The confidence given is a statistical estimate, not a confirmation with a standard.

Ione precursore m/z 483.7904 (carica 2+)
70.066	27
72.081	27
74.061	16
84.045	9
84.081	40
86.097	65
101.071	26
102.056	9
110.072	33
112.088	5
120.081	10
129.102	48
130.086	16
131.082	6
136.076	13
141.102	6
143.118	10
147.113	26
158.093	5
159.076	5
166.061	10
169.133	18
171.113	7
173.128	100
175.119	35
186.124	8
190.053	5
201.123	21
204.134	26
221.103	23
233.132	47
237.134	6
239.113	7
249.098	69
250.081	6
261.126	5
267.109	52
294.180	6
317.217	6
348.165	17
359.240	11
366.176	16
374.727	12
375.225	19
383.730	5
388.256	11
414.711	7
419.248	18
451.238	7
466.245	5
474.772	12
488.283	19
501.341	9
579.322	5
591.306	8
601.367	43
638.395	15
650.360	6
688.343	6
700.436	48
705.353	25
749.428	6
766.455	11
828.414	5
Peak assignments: y_1 147.113; y_2 204.134; y_3 317.217; y_4 388.256; y_5 501.341; y_6 638.395; y_7 766.455; y_7^2 383.730; b_2 201.123; b_4 466.245; b_5 579.322; b_6 650.360; y_1-H2O 129.102; y_1-NH3 130.086; y_2-H2O 186.124; y_7-NH3 749.428; a_2 173.128; imm Q-NH3 84.045; imm K-NH3 84.081; imm L/I 86.097; imm Q 101.071; imm H 110.072
Peptide call: SIQHLALGK
Confidence: high
Modified residues: none
Elemental formula: C43H75N13O12
Share of listed intensity explained: 41%
Bonds covered: 7 of 8
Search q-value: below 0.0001
Protein match: F-actin-uncapping protein LRRC16A (CARMIL1, Q5VZK9)
Protein positions: 510-518
Measured neutral mass: 965.566 Da
Order not fixed by the main ion series: S1-I2
Looks chimeric with: EHVIEALR/2 at m/z 483.77, with y_1 175.119; b_2 267.109; y_3 359.240; b_3 366.176; y_4 488.283; y_5 601.367; y_6 700.436

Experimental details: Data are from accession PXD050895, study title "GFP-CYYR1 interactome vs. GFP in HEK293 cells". Organism(s): Homo sapiens. Experimental condition: strain: HEK293; material: cell lysate; extract: GFP-Trap affinity pull-down. Protein cleavage by trypsin. MS2 spectra: HCD, acquired on Q Exactive HF-X.